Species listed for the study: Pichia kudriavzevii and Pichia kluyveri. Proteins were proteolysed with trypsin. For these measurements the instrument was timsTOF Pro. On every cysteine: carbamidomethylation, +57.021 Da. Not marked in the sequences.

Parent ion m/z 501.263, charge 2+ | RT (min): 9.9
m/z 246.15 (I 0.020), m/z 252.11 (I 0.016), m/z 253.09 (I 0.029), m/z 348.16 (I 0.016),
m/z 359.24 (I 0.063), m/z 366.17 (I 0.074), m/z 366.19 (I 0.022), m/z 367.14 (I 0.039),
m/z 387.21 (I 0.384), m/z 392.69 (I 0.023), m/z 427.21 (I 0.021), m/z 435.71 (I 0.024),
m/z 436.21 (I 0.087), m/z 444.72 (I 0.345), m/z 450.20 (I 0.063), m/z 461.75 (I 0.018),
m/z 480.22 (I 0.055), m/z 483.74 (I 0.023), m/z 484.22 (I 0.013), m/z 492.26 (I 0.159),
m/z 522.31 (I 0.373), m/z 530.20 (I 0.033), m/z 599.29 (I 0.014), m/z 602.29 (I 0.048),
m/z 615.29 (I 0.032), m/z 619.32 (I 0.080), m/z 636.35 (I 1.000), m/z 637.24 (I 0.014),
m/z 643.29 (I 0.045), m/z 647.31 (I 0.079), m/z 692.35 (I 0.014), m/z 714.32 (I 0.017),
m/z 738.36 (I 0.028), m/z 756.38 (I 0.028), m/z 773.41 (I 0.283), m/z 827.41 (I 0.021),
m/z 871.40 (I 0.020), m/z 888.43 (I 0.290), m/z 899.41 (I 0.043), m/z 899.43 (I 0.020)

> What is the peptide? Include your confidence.
IDHNYIAR
Estimated confidence: 0.99
Close rivals: n/a

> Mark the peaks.
246.15: y2; 252.11: int(HN); 253.09: int(DH); 348.16: b3-18; 359.24: y3; 366.17: b3; 367.14: int(DHN); 387.21: y6^2; 435.71: y7-18^2; 436.21: y7-17^2; 444.72: y7^2; 480.22: b4; 492.26: prec-18^2; 522.31: y4; 530.20: int(DHNY); 615.29: a5; 619.32: y5-17; 636.35: y5; 643.29: b5; 738.36: b6-18; 756.38: y6-17; 773.41: y6; 827.41: b7; 871.40: y7-17; 888.43: y7